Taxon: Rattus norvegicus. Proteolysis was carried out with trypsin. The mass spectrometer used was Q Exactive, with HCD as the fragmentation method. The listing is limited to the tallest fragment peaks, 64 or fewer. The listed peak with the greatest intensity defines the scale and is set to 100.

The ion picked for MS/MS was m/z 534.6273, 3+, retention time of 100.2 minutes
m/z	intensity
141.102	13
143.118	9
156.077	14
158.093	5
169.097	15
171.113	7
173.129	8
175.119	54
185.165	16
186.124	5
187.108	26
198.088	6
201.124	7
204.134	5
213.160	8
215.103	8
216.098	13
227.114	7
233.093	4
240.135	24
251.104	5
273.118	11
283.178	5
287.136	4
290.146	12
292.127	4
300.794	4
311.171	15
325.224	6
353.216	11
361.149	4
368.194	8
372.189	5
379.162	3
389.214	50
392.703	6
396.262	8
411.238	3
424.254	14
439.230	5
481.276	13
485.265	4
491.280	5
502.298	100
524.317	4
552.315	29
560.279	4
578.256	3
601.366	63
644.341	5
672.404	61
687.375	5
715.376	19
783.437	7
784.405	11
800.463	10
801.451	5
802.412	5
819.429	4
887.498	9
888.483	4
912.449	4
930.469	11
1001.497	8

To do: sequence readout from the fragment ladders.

Neutral mass 1600.860 Da (precursor m/z 534.6273, 3+).

In the y series, reading runs from the C-terminus and begins at water plus a proton (19.018):
y1 175.119: +156.101 = R
y2 290.146: +115.027 = D
y3 389.214: +99.068 = V
y4 502.298: +113.084 = L/I
y5 601.366: +99.068 = V
y6 672.404: +71.038 = A
y7 800.463: +128.059 = Q
y8 887.498: +87.035 = S
From the last y ion to the whole peptide (MH+): 714.37 = a stretch that the mass alone does not identify

b series, N-terminal end first, starting from the mass of a proton (1.007):
b2 169.097: +168.090 = a gap that could be A + P
b3 240.135: +71.038 = A
b4 311.171: +71.036 = A
b5 424.254: +113.083 = L/I
b6 481.276: +57.022 = G
b7 552.315: +71.039 = A
b8 715.376: +163.061 = Y
b9 802.412: +87.036 = S
b10 930.469: +128.057 = Q
b11 1001.497: +71.028 = A

These steps get as far as <gap 168.090>AALGAYSQAVLVDR, leaving the gaps open. Mass does not tell L from I, so L stands for either.

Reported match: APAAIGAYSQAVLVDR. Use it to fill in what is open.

168.090: AP, 168.090 by calculation
Peptide mass: 1600.857 Da (calculated).

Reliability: 98%
Peak labels: a(2) (141.10) | internal IG-CO (143.12) | y(1)-NH3 (158.09) | b(2) (169.10) | internal IG (171.11) | y(1) (175.12) | internal VL-CO (185.17) | internal VD-CO (187.11) | internal SQ-H2O (198.09) | internal VL (213.16) | internal VD (215.10) | internal SQ (216.10) | internal YS-H2O (233.09) | b(3) (240.14) | internal YS (251.10) | y(2)-NH3 (273.12) | a(4) (283.18) | internal SQA (287.14) | y(2) (290.15) | internal GAY (292.13) | b(4) (311.17) | internal PAAI (353.22) | internal YSQ-H2O (361.15) | y(3)-NH3 (372.19) | internal YSQ (379.16) | y(3) (389.21) | a(5) (396.26) | b(5) (424.25) | b(6) (481.28) | y(4) (502.30) | a(7) (524.32) | b(7) (552.32) | y(5) (601.37) | y(6) (672.40) | b(8) (715.38) | y(7)-NH3 (783.44) | b(9)-H2O (784.41) | y(7) (800.46) | b(9) (802.41) | y(8) (887.50) | b(10)-H2O (912.45) | b(10) (930.47) | b(11) (1001.50)